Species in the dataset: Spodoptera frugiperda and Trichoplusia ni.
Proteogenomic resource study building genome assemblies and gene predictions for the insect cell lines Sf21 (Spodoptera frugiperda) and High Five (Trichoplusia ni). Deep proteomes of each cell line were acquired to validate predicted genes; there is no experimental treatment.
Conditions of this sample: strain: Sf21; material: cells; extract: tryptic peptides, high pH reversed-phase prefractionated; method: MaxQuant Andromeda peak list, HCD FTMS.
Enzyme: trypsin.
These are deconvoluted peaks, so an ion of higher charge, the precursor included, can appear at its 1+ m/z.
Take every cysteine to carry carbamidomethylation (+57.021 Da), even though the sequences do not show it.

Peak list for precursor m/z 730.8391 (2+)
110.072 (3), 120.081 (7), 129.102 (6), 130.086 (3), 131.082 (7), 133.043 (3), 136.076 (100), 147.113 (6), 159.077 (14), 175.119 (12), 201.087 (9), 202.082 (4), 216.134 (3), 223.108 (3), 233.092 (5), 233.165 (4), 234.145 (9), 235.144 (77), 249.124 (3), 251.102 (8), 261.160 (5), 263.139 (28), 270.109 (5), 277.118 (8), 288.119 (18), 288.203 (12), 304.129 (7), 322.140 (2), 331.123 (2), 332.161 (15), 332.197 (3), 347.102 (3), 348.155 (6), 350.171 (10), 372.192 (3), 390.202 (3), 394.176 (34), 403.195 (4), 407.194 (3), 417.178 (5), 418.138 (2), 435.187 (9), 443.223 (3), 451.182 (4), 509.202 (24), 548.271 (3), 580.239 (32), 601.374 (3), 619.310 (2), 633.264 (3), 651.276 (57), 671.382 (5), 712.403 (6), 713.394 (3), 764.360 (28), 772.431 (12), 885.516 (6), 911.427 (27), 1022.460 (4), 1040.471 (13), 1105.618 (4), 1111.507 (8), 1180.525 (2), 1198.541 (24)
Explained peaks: y1 +K = 147.113; y2 +S = 234.145; y3 +C = 394.176; y4 +D = 509.202; y5 +A = 580.239; y6 +A = 651.276; y7 +I = 764.360; y8 +F = 911.427; y9 +E = 1040.471; y10 +A = 1111.507; y11 +S = 1198.541; b2 +VY = 263.139; b3 +S = 350.171; y1-H2O = 129.102; y1-NH3 = 130.086; y2-H2O = 216.134; y6-H2O = 633.264; y9-H2O = 1022.460; y11-H2O = 1180.525; b3-H2O = 332.161; b4-H2O = 403.195; a2 = 235.144; int(SA-CO) = 131.082; int(SA) = 159.077; int(AE) = 201.087; int(YS-CO) = 223.108; int(YS-H2O) = 233.092; int(FI-CO) = 233.165; int(EF-CO) = 249.124; int(YS) = 251.102; int(FI) = 261.160; int(SAE-H2O) = 270.109; int(EF) = 277.118; int(SAE) = 288.119; int(YSA-H2O) = 304.129; int(YSA) = 322.140; int(FIA) = 332.197; int(ADC) = 347.102; int(AEF) = 348.155; int(EFI-H2O) = 372.192; int(EFI) = 390.202; int(AADC) = 418.138; int(SAEF) = 435.187; int(YSAE) = 451.182; immonium F = 120.081; immonium C(cam) = 133.043; immonium Y = 136.076
Peptide call: VYSAEFIAADCSK
Confidence: 99%
Close rivals: none
Elemental formula: C64H97N15O22S
Monoisotopic mass: 1459.6653 Da
Cleavages seen: 11 of 12
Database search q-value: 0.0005
Precursor neutral mass: 1459.664 Da
Order not fixed by the main ion series: V1-Y2